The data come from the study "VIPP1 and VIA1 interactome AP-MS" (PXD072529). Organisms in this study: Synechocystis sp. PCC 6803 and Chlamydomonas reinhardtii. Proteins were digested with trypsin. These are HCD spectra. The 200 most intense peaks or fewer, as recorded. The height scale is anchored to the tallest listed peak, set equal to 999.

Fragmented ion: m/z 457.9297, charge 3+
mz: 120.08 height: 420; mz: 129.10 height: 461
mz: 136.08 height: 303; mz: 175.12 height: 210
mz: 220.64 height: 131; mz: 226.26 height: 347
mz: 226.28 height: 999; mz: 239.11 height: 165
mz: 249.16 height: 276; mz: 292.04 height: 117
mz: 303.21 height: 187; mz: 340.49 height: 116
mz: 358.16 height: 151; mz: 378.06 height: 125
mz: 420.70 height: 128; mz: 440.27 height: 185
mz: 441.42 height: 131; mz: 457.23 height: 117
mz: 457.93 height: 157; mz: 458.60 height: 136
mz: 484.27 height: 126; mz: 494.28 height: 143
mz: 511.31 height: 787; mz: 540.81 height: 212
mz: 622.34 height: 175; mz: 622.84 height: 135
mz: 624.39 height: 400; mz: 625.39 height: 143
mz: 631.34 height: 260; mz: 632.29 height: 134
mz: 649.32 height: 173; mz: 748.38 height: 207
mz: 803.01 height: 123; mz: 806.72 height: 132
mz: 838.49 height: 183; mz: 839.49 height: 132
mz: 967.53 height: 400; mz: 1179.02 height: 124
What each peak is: 136.08 is imm. Y | 175.12 is y1+ | 220.64 is y3++ | 303.21 is y2+ | 358.16 is int(LED) | 440.27 is y3+ | 457.23 is int(LEDV) | 457.93 is precursor+++ | 484.27 is y8++ | 494.28 is y4-NH3+ | 511.31 is y4+ | 540.81 is y9++ | 622.34 is y10++ | 622.84 is y10++ isotope | 624.39 is y5+ | 625.39 is y5+ isotope | 632.29 is b5-NH3+ | 649.32 is b5+ | 748.38 is b6+ | 838.49 is y7+ | 839.49 is y7+ isotope | 967.53 is y8+
Candidate: KYLEDVIAHKR (confidence 99%)
Modifications: none
Elemental formula: C62H102N18O17
Theoretical neutral mass: 1370.7670 Da
Precursor mass error: +0.2 ppm
Bond coverage: 10 of 10
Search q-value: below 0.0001
Precursor neutral mass: 1370.767 Da
Order taken from the database: none